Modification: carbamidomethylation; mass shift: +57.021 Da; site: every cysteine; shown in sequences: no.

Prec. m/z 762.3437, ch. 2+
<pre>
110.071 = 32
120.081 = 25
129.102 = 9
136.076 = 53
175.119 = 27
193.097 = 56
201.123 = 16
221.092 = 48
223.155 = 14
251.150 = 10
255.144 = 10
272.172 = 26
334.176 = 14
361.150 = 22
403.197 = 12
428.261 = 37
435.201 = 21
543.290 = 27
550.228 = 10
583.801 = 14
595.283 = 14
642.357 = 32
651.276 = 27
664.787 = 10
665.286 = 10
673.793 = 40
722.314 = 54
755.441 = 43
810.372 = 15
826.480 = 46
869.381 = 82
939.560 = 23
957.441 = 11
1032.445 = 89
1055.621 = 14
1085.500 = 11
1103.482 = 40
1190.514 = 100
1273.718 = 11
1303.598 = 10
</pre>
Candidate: GYISAYFATDMER
Conf.: 99%
PTMs: none
Chemical formula: C68H98N16O22S
Calculated monoisotopic mass: 1522.6762 Da
Precursor error: -2.2 ppm
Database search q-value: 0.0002
Taxon: Streptomyces albidoflavus
Peak annotations: immonium F at 120.081, immonium Y at 136.076, y1 at 175.119, a2 at 193.097, int. IS at 201.123, b2 at 221.092, b3 at 334.176, b4-H2O at 403.197, y3 at 435.201, y4 at 550.228, y5 at 651.276, y6 at 722.314, y7 at 869.381, y8 at 1032.445, y9 at 1103.482, y10 at 1190.514, y11 at 1303.598

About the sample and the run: Protein cleavage by trypsin. Spectra were acquired by HCD fragmentation; the instrument was Orbitrap Exploris 480.